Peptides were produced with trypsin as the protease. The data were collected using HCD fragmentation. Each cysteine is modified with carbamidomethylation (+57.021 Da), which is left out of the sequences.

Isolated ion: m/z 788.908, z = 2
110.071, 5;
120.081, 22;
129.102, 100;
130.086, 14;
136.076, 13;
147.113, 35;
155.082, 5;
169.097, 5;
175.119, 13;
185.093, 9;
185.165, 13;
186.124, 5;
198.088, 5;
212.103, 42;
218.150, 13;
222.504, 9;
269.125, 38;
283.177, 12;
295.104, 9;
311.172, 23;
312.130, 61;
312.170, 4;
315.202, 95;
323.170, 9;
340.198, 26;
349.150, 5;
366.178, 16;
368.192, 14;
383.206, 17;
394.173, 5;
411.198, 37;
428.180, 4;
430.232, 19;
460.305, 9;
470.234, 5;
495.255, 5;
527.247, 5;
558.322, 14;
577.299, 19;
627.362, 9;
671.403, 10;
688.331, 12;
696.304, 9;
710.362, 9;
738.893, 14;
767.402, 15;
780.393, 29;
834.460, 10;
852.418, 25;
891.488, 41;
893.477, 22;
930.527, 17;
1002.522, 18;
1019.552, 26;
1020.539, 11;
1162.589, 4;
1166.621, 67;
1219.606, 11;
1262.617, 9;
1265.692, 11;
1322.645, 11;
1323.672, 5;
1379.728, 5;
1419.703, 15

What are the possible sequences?
- (+43.01)-GPNVFQGYLKDPAK | 99%

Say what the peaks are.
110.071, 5 ?;
120.081, 22 immonium F;
129.102, 100 y1-H2O;
130.086, 14 y1-NH3;
136.076, 13 immonium Y;
147.113, 35 y1;
155.082, 5 ?;
169.097, 5 int PA;
175.119, 13 ?;
185.093, 9 ?;
185.165, 13 ?;
186.124, 5 ?;
198.088, 5 b2;
212.103, 42 int PN;
218.150, 13 y2;
222.504, 9 ?;
269.125, 38 ?;
283.177, 12 ?;
295.104, 9 b3-NH3;
311.172, 23 int PNV;
312.130, 61 b3;
312.170, 4 ?;
315.202, 95 y3;
323.170, 9 ?;
340.198, 26 ?;
349.150, 5 int QGY;
366.178, 16 ?;
368.192, 14 ?;
383.206, 17 a4;
394.173, 5 b4-NH3;
411.198, 37 b4;
428.180, 4 ?;
430.232, 19 y4;
460.305, 9 ?;
470.234, 5 ?;
495.255, 5 ?;
527.247, 5 ?;
558.322, 14 y5;
577.299, 19 ?;
627.362, 9 ?;
671.403, 10 y6;
688.331, 12 ?;
696.304, 9 ?;
710.362, 9 ?;
738.893, 14 y13^2+;
767.402, 15 ?;
780.393, 29 precursor-NH3^2+;
834.460, 10 y7;
852.418, 25 ?;
891.488, 41 y8;
893.477, 22 ?;
930.527, 17 ?;
1002.522, 18 y9-NH3;
1019.552, 26 y9;
1020.539, 11 ?;
1162.589, 4 ?;
1166.621, 67 y10;
1219.606, 11 ?;
1262.617, 9 b11;
1265.692, 11 y11;
1322.645, 11 ?;
1323.672, 5 ?;
1379.728, 5 y12;
1419.703, 15 ?

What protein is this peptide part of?
Long-chain-fatty-acid--CoA ligase 1 (ACSL1, P33121), residues 512 to 525.